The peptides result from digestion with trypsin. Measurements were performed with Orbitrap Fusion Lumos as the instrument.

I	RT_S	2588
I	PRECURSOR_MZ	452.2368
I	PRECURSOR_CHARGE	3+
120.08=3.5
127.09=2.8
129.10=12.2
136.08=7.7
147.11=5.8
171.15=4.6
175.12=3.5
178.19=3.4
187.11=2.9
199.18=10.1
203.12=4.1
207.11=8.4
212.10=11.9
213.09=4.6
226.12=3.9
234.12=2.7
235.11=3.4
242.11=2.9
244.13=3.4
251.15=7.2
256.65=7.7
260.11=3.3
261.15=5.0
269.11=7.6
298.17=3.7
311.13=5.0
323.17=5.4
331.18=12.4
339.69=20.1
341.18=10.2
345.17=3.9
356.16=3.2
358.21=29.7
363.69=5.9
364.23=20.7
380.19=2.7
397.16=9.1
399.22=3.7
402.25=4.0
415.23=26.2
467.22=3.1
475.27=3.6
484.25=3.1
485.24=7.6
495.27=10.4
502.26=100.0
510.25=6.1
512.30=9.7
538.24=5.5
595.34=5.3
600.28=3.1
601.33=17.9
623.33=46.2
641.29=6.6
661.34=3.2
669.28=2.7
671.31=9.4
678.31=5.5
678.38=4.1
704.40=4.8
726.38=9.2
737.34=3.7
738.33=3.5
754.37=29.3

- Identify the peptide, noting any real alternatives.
  LLHMQMVSGPNK, 99%

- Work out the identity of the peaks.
  129.10  y1-H2O
147.11  y1
187.11  int. VS
199.18  a2
212.10  int. PN
242.11  int. SGP
244.13  y2-NH3
251.15  int. LH
260.11  int. MQ
261.15  y2
269.11  int. HM
341.18  y3-NH3
356.16  int. SGPN
358.21  y3
364.23  b3
397.16  int. HMQ
415.23  y4
484.25  y5-H2O
495.27  b4
502.26  y5
510.25  int. LHMQ
595.34  a5
601.33  y6
623.33  b5
726.38  a6
737.34  b6-NH3
754.37  b6

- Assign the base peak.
  The ion at m/z 502.26 is y5, corresponding to the last 5 residues (SGPNK), charge 1+.

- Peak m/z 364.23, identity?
  For m/z 364.23, the assignment is b3: the first 3 residues (LLH), charge 1+.